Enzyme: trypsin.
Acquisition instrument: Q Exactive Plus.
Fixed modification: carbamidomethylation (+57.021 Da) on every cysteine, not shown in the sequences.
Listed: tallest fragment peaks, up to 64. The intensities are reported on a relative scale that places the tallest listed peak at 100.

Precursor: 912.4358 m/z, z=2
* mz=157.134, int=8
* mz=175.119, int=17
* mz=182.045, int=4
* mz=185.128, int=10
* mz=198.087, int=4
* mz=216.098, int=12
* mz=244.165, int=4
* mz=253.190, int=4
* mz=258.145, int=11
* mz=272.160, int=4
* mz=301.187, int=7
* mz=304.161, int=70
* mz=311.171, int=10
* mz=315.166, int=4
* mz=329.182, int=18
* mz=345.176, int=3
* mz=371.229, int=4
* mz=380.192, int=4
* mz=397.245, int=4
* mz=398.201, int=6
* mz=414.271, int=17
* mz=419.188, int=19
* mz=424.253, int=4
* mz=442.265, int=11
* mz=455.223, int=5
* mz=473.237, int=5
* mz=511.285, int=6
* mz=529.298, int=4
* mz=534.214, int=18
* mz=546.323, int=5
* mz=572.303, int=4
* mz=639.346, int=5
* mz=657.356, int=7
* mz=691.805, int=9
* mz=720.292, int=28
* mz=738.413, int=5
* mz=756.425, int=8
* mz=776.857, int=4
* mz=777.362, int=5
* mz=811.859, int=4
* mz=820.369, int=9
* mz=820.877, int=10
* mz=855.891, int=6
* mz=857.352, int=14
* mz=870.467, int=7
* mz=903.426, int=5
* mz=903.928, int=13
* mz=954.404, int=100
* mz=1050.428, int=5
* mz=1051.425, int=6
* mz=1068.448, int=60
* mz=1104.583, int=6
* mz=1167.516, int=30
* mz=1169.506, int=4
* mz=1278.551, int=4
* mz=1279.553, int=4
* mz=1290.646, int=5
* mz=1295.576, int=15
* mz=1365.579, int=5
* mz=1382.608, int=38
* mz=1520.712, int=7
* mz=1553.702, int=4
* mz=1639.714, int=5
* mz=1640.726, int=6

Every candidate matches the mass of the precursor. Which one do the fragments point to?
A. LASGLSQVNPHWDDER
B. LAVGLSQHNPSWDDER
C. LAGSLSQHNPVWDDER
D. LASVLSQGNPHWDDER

LASGLSQVNPHWDDER (A). Tally of matched b and y ions: 26 for A, 12 for B, 20 for C and 20 for D.

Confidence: 99%
Interpreted peaks: 157.13 a2 | 175.12 y1 | 185.13 b2 | 198.09 SQ-H2O internal | 216.10 SQ internal | 244.17 a3 | 258.15 SGL internal | 272.16 b3 | 301.19 a4 | 304.16 y2 | 311.17 b4-H2O | 315.17 SQV internal | 329.18 b4 | 345.18 SGLS internal | 414.27 a5 | 419.19 y3 | 424.25 b5-H2O | 442.27 b5 | 511.29 b6-H2O | 529.30 b6 | 534.21 y4 | 639.35 b7-H2O | 657.36 b7 | 691.81 y11 2+ | 720.29 y5 | 738.41 b8-H2O | 756.43 b8 | 776.86 y13 2+ | 777.36 y13 2+ iso1 | 811.86 y14-NH3 2+ | 820.37 y14 2+ | 820.88 y14 2+ iso1 | 855.89 y15 2+ | 857.35 y6 | 870.47 b9 | 903.43 p-H2O 2+ | 903.93 p-NH3 2+ | 954.40 y7 | 1050.43 y8-H2O | 1051.43 y8-NH3 | 1068.45 y8 | 1104.58 b11 | 1167.52 y9 | 1278.55 y10-NH3 | 1279.55 y10-NH3 iso1 | 1290.65 b12 | 1295.58 y10 | 1365.58 y11-NH3 | 1382.61 y11 | 1520.71 b14